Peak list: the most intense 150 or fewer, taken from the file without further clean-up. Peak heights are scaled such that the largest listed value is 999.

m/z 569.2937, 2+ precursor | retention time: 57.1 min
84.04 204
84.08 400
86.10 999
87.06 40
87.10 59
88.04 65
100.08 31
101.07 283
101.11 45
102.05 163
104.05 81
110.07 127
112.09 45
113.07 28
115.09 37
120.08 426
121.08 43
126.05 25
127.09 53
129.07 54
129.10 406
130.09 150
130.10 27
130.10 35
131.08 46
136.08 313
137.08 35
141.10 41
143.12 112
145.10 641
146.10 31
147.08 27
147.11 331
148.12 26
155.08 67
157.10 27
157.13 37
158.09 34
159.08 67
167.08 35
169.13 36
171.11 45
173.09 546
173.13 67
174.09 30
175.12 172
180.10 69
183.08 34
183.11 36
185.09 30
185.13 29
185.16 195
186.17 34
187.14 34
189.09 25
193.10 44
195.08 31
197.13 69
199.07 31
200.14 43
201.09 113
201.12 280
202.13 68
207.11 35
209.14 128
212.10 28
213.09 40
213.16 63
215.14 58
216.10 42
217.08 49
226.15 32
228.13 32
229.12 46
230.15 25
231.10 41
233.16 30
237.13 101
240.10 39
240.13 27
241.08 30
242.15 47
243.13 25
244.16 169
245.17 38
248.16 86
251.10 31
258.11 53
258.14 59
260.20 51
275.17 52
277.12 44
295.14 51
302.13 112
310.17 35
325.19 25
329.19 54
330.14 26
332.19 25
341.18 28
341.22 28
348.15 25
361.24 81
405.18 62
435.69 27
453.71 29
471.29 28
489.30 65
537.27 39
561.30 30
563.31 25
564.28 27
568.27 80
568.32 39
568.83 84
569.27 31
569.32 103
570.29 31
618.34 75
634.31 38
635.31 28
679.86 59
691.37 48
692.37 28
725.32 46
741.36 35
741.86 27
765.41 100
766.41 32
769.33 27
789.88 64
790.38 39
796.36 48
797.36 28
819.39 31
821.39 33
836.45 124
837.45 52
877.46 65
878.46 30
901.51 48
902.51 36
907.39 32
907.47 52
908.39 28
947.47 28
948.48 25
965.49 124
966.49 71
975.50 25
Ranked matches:
#1 TAEAFEQLTK	very high
Modifications: none; Calculated monoisotopic mass: 1136.5714 Da; Intensity explained: 50%; Bonds covered: 8 of 9; From protein: CAP-Gly domain containing linker protein 1 (CLIP1, A0A671VVG4); Neutral mass: 1136.573 Da; Order not fixed by the main ion series: T1-A2
Labelled peaks: y1 +K = 147.11, y2 +T = 248.16, y3 +L = 361.24, y4 +Q = 489.30, y5 +E = 618.34, y6 +F = 765.41, y7 +A = 836.45, y8 +E = 965.49, b2 +TA = 173.09, b3 +E = 302.13, y1-H2O = 129.10, y1-NH3 = 130.09, y2-H2O = 230.15, y4-H2O = 471.29, y8-H2O = 947.47, b2-H2O = 155.08, a2 = 145.10, int EAF-H2O = 330.14, int EAF = 348.15, int FEQ = 405.18, Imm-E-H2O = 84.04, Imm-K-NH3 = 84.08, Imm-L/I = 86.10, Imm-Q = 101.07, Imm-K = 101.11, Imm-E = 102.05, Imm-F = 120.08, Imm-L/I iso1 = 87.10, Imm-F iso1 = 121.08, y1-H2O iso1 = 130.10, a2 iso1 = 146.10, y1 iso1 = 148.12, b2 iso1 = 174.09, y6 iso1 = 766.41, y7 iso1 = 837.45, y8-H2O iso1 = 948.48, y8 iso1 = 966.49

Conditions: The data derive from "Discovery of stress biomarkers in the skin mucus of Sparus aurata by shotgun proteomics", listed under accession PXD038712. The sample was obtained from Sparus aurata. Sample details: material: skin mucus; treatment: hypoxia. Enzyme used for proteolysis: trypsin. The experiment used Q Exactive as its mass spectrometer.